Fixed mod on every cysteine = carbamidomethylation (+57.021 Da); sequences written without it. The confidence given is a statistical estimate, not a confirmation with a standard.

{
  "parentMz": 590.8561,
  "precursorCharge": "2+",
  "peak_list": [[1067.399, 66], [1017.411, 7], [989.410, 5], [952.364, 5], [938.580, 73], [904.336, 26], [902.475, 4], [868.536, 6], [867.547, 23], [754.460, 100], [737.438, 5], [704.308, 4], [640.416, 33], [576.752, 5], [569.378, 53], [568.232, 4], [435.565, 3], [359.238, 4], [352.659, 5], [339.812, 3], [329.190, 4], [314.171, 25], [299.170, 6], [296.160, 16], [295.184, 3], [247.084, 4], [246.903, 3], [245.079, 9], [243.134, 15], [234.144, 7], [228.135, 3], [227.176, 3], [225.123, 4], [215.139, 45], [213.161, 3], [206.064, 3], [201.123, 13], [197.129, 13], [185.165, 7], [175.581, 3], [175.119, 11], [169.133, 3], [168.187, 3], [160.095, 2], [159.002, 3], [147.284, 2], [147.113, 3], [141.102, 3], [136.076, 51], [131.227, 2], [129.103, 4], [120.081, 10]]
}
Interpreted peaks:
y1: 175.119
a2: 215.139
b2-H2O: 225.123
internal-LN: 228.135
b2: 243.134
b3-H2O: 296.160
internal-ALN: 299.170
b3: 314.171
y3: 359.238
y5: 569.378
y6: 640.416
y7-NH3: 737.438
y7: 754.460
y8: 867.547
y9: 938.580
Peptide: EIALNAPIALR
Confidence: near certain
Runners-up: none
PTMs: none
Chemical formula: C53H93N15O15
Theoretical neutral mass: 1179.6976 Da
Precursor error: +0.1 ppm
Intensity explained: 58%
Cleavages seen: 7 of 10
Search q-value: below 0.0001
Protein: Enoyl-CoA hydratase domain-containing protein 2, mitochondrial (LOC113508097, A0A7E5X363)
Observed mass: 1179.698 Da
Order taken from the database: E1-I2, P7-I8, A9-L10

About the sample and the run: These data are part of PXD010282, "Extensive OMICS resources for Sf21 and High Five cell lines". The study covers Spodoptera frugiperda and Trichoplusia ni. The sample: strain: High Five; material: cells; extract: tryptic peptides, high pH reversed-phase prefractionated; method: MaxQuant Andromeda peak list, HCD FTMS. The sample was digested using trypsin. These are deconvoluted peaks, so an ion of higher charge, the precursor included, can appear at its 1+ m/z.